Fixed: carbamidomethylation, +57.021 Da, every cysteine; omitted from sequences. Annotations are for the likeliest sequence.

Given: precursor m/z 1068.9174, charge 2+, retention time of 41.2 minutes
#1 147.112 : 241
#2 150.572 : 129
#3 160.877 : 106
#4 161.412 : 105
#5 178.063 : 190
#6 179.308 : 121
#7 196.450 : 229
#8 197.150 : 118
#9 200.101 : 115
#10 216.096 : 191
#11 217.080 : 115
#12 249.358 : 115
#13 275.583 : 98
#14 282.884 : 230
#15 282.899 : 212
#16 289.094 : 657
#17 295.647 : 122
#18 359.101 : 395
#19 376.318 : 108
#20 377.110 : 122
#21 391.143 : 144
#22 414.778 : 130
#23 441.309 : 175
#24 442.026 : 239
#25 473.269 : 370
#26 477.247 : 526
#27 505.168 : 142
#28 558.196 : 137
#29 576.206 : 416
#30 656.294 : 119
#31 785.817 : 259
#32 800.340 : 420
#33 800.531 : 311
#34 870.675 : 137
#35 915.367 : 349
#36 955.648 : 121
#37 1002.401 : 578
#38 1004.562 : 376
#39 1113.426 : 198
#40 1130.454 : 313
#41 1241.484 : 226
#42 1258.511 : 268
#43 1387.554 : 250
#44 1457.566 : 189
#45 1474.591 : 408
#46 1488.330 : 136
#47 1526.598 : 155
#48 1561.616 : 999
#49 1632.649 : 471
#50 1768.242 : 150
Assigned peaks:
147.112,y1
200.101,internal-QA
216.096,internal-QS
217.080,b2
289.094,internal-CQ
359.101,b3-18
377.110,b3
477.247,y4
505.168,b4
558.196,b5-18
576.206,b5
800.340,y6
915.367,y7
1002.401,y8
1113.426,y9-17
1130.454,y9
1241.484,y10-17
1258.511,y10
1387.554,y11
1457.566,y12-17
1474.591,y12
1561.616,y13
1632.649,y14
Candidate sequences:
- DTCQASSEQQSDCYGCLK | high, 99%
Modifications: only the fixed ones; Chemical formula: C82H129N25O36S3; Calculated monoisotopic mass: 2135.8194 Da; Mass error: +0.4 ppm; Intensity explained: 62%; Protein match: Barrier-to-autointegration factor (LOC115593977, A0A671TMH3); Position in protein: 74-91; Protein's organism: Sparus aurata; Measured neutral mass: 2135.820 Da; Residues the ladder does not order: D1-T2, C13-Y14, G15-L17

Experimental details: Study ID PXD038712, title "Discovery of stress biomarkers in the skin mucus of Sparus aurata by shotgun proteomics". The sample originates from Sparus aurata. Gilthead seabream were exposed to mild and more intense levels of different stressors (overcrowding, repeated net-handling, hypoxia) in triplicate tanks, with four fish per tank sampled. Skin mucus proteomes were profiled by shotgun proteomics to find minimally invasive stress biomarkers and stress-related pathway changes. Proteins were proteolysed with trypsin. Measured on Q Exactive.